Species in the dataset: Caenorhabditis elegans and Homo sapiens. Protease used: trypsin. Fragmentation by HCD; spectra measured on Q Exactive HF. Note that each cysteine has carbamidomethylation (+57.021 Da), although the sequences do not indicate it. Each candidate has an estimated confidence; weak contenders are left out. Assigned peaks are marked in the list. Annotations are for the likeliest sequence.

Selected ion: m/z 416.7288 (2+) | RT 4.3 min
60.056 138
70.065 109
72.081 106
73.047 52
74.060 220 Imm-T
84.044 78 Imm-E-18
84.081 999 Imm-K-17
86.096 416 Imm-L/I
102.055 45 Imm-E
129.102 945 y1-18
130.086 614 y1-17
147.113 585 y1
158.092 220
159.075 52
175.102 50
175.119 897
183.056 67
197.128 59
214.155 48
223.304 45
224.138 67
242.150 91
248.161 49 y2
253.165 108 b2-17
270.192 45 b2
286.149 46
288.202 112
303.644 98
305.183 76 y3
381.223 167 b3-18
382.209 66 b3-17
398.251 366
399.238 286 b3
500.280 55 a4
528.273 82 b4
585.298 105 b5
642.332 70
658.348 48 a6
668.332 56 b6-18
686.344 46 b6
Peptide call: LREEGTK
P(correct): 98%
Lower-ranked matches: none
Calculated monoisotopic mass: 831.4450 Da | Precursor error: -2.4 ppm | Bonds covered: 5 of 6 | Measured neutral mass: 831.443 Da | Residues the ladder does not order: L1-R2